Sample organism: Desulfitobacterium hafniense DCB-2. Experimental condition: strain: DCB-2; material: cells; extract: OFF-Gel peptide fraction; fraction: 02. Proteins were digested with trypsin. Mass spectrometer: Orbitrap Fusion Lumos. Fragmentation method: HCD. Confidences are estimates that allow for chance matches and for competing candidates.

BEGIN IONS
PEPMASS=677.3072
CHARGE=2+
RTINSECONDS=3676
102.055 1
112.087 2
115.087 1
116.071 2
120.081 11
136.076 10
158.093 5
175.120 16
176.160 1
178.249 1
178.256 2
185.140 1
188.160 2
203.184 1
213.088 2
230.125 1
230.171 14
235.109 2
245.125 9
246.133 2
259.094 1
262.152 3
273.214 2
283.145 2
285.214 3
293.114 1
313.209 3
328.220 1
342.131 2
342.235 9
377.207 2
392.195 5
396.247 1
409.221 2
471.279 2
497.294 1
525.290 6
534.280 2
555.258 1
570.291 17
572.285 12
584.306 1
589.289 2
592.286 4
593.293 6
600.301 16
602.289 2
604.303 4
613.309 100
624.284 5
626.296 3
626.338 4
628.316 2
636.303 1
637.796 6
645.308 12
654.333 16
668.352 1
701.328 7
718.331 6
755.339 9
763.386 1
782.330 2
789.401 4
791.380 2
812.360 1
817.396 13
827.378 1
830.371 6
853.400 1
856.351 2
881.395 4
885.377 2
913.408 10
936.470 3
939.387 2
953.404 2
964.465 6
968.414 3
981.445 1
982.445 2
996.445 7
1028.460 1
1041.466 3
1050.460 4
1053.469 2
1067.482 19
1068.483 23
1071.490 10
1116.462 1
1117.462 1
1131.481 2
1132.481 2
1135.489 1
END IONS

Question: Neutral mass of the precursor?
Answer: First m/z − 1.00728, then × 2: 1352.600 Da.

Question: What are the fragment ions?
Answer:
imm. E	102.06
imm. R-NH3	112.09
imm. F	120.08
imm. Y	136.08
y1-NH3	158.09
y1	175.12
cleaved tag	230.17
y2-NH3	245.13
y2	262.15
b1	377.21
y3-NH3	392.20
y3	409.22
y4-NH3	555.26
y4	572.29
b3-CH4SO	589.29
precursor-CH4SO^2+	645.31
y5	701.33
b4-CH4SO	718.33
b4	782.33
y6-H2O	812.36
y6	830.37
b5-CH4SO	881.40
y7-CH4SO	913.41
b6-CH4SO	1028.46

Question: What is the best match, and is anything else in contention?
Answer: [TMT6plex]-M[Oxidation]M[Oxidation]EEYFSR
Chance of being right: 0.99

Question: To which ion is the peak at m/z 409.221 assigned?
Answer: Peak at m/z 409.221, assigned y3: the last 3 residues (FSR), charge 1+.

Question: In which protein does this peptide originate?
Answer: Probable GTP-binding protein EngB (engB, B8FVH0), residues 96 to 103.

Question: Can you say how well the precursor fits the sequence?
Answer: The m/z calculates to 677.3045, so the error is +4.0 ppm.